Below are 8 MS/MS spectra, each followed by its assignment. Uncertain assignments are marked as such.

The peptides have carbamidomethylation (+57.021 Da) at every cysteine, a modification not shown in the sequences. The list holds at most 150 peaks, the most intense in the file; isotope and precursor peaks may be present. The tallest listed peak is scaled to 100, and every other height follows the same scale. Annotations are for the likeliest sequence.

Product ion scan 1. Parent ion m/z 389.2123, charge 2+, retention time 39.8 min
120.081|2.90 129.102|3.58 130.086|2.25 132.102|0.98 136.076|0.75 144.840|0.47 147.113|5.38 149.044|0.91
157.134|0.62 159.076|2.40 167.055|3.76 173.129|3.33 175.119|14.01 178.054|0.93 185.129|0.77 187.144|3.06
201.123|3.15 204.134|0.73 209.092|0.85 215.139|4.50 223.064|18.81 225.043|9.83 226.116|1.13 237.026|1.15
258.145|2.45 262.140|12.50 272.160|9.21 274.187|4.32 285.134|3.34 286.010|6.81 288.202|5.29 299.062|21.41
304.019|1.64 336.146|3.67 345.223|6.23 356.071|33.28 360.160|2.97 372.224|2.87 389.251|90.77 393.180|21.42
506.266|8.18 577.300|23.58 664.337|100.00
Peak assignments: 147.11 (y1 +K), 262.14 (y2 +D), 393.18 (y3 +M), 506.27 (y4 +L), 577.30 (y5 +A), 664.34 (y6 +S), 201.12 (b2 +IS), 272.16 (b3 +A), 129.10 (y1-H2O), 130.09 (y1-NH3), 173.13 (a2), 157.13 (internal AL-CO), 159.08 (internal SA), 185.13 (internal AL), 360.16 (internal LMD)
Leading candidate: ISALMDK
Reliability: secure, 99%
Next best: none found

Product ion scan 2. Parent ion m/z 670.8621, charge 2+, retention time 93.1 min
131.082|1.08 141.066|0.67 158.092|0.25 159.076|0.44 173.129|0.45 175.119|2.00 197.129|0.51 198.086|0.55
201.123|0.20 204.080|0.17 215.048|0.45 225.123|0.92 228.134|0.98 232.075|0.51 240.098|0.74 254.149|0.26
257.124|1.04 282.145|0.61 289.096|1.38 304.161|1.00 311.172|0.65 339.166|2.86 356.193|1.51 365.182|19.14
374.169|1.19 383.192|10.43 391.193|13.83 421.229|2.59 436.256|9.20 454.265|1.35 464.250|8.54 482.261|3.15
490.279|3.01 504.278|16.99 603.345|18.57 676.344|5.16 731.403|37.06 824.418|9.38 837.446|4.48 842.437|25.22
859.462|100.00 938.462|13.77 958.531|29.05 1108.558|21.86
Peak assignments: 175.12 (y1 +R), 304.16 (y2 +E), 391.19 (y3 +S), 504.28 (y4 +I), 603.35 (y5 +V), 731.40 (y6 +Q), 859.46 (y7 +Q), 958.53 (y8 +V), 225.12 (b2 +[Gln->pyro-Glu]-QL), 282.15 (b3 +G), 383.19 (b4 +T), 482.26 (b5 +V), 837.45 (b8 +QQV), 158.09 (y1-NH3), 374.17 (y3-NH3), 842.44 (y7-NH3), 421.23 (y7-H2O++), 365.18 (b4-H2O), 464.25 (b5-H2O), 197.13 (a2), 254.15 (a3), 454.27 (a5), 131.08 (internal GT-CO), 141.07 (internal GT-H2O), 159.08 (internal GT), 173.13 (internal TV-CO), 201.12 (internal TV), 228.13 (internal VQ), 257.12 (internal QQ), 356.19 (internal VQQ)
Leading candidate: [Gln->pyro-Glu]-QLGTVQQVISER
Reliability: secure, 99%
Next best: none found

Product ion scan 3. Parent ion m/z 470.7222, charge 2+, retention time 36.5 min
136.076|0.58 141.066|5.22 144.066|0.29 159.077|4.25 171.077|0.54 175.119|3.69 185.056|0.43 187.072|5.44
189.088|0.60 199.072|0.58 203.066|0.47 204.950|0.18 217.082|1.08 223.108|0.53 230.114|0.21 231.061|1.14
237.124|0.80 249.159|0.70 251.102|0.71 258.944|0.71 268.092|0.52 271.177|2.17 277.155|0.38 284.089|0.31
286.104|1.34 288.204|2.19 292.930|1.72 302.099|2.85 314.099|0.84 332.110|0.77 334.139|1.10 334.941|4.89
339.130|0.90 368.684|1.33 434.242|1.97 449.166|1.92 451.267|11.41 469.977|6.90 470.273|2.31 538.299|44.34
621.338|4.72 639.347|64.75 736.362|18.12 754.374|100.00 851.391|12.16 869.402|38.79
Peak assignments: 175.12 (y1 +R), 639.35 (y5), 754.37 (y6 +D), 187.07 (b2 +DA), 302.10 (b3 +D), 621.34 (y5-H2O), 736.36 (y6-H2O), 368.68 (y6-H2O++), 284.09 (b3-H2O), 159.08 (a2), 171.08 (internal TS-H2O), 189.09 (internal TS), 249.16 (internal LY-CO), 277.16 (internal LY), 136.08 (imm Y)
Leading candidate: DADLYTSR
Reliability: favoured, 80%
Next best: none found

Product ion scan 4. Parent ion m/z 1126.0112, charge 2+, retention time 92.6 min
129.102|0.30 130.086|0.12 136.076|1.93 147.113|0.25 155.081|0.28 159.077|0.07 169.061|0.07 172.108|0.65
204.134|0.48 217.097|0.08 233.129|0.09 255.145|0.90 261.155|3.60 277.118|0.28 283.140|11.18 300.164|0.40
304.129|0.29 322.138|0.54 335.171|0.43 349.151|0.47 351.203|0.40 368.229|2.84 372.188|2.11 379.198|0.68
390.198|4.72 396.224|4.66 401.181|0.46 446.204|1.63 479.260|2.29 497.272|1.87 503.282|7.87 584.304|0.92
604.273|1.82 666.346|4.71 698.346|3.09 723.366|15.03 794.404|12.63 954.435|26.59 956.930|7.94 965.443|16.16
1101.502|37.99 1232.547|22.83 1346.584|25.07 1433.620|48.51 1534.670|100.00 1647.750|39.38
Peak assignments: 147.11 (y1 +K), 204.13 (y2 +G), 261.16 (y3 +G), 390.20 (y4 +E), 503.28 (y5 +L), 666.35 (y6 +Y), 723.37 (y7 +G), 794.40 (y8 +A), 954.44 (y9 +C), 1101.50 (y10 +F), 1232.55 (y11 +M), 1346.58 (y12 +N), 1433.62 (y13 +S), 1534.67 (y14 +T), 1647.75 (y15 +I), 965.44 (y18++ +PGQ), 159.08 (b2 +SA), 322.14 (b3 +Y), 604.27 (b6 +PGQ), 129.10 (y1-H2O), 130.09 (y1-NH3), 372.19 (y4-H2O), 956.93 (y18-NH3++), 304.13 (b3-H2O), 401.18 (b4-H2O), 155.08 (internal PG), 283.14 (internal PGQ), 396.22 (internal PGQI), 446.20 (internal YPGQ), 497.27 (internal PGQIT), 584.30 (internal PGQITS), 136.08 (imm Y)
Leading candidate: SAYPGQITSNMFCAGYLEGGK
Reliability: secure, 99%
Next best: none found

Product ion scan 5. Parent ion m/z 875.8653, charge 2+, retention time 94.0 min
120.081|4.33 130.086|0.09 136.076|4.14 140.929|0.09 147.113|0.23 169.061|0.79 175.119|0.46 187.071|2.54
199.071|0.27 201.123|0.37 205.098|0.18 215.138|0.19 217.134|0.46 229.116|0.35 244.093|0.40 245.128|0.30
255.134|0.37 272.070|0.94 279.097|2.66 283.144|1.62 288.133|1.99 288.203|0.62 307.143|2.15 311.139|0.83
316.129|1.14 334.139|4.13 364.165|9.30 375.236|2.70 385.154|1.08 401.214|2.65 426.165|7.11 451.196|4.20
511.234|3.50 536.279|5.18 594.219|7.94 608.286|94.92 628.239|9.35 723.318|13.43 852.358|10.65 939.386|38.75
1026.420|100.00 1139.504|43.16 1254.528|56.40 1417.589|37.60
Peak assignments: 147.11 (y1 +K), 307.14 (y2 +C), 364.17 (y3 +G), 511.23 (y4 +F), 608.29 (y5 +P), 723.32 (y6 +D), 852.36 (y7 +E), 939.39 (y8 +S), 1026.42 (y9 +S), 1139.50 (y10 +L), 1254.53 (y11 +D), 1417.59 (y12 +Y), 187.07 (b2 +EG), 334.14 (b3 +F), 130.09 (y1-NH3), 169.06 (b2-H2O), 316.13 (b3-H2O), 594.22 (b5-H2O), 201.12 (internal LS), 205.10 (internal GF), 217.13 (internal PF-CO), 229.12 (internal DL), 245.13 (internal PF), 279.10 (internal YD), 283.14 (internal FY-CO), 311.14 (internal FY), 426.17 (internal FYD), 120.08 (imm F), 136.08 (imm Y)
Leading candidate: EGFYDLSSEDPFGCK
Reliability: secure, 99%
Next best: none found

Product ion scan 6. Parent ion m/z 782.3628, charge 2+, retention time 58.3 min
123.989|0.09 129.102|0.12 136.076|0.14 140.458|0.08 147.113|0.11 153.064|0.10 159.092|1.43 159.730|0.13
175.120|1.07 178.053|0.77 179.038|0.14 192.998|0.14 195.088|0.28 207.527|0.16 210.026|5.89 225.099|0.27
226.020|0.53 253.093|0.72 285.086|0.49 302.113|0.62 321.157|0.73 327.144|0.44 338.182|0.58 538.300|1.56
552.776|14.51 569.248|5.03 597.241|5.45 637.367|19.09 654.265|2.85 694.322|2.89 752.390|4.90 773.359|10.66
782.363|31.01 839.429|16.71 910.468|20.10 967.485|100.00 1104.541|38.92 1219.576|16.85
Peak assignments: 175.12 (y1 +R), 338.18 (y2 +Y), 538.30 (y4 +SL), 637.37 (y5 +V), 752.39 (y6 +D), 839.43 (y7 +S), 910.47 (y8 +A), 967.49 (y9 +G), 1104.54 (y10 +H), 552.78 (y10++), 1219.58 (y11 +D), 597.24 (b5), 654.27 (b6 +G), 321.16 (y2-NH3), 694.32 (y12-H2O++), 327.14 (b3-H2O), 569.25 (a5), 773.36 (precursor-H2O++), 782.36 (precursor++), 195.09 (internal HG), 225.10 (internal DH-CO), 253.09 (internal DH), 302.11 (internal WD), 136.08 (imm Y), 159.09 (imm W)
Leading candidate: GTWDHGASDVSLYR
Reliability: secure, 99%
Next best: none found

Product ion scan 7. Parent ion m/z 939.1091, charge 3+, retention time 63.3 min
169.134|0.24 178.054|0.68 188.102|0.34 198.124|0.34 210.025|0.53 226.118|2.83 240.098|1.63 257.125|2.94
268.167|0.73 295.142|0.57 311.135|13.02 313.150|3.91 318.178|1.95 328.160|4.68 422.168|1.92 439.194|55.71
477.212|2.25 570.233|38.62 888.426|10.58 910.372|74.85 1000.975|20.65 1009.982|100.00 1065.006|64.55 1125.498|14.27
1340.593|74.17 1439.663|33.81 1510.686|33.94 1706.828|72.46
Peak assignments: 318.18 (y3 +NGK), 910.37 (y8), 1125.50 (y10 +SK), 1340.59 (y12 +SQ), 1439.66 (y13 +V), 1510.69 (y14 +A), 1706.83 (y16 +PV), 1009.98 (y19++ +PQS), 311.14 (b3 +[Gln->pyro-Glu]-QAQ), 439.19 (b4 +Q), 570.23 (b5 +M), 888.43 (y17-H2O++), 1000.98 (y19-H2O++), 1065.01 (y20-H2O++), 422.17 (b4-NH3), 198.12 (internal QP-CO), 226.12 (internal QP), 257.13 (internal QQ), 268.17 (internal PVA), 295.14 (internal PQS-H2O), 313.15 (internal PQS), 328.16 (internal AQQ)
Leading candidate: [Gln->pyro-Glu]-QAQQMVQPQSPVAVSQSKPGCYDNGK
Reliability: probable, 90%
Next best: none found

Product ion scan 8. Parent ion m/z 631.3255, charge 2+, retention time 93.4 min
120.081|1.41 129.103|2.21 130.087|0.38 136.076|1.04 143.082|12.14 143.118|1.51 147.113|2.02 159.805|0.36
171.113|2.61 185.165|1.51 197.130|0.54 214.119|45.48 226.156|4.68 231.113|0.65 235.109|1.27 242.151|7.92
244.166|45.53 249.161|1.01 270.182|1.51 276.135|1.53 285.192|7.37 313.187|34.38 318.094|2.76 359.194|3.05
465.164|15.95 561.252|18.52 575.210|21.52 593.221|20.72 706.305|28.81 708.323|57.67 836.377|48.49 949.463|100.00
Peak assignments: no assignments
Leading candidate: unassigned

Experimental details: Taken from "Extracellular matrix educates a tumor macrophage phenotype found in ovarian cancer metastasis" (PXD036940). Derived from Homo sapiens. The proteins had been digested by trypsin. Source instrument: Q Exactive.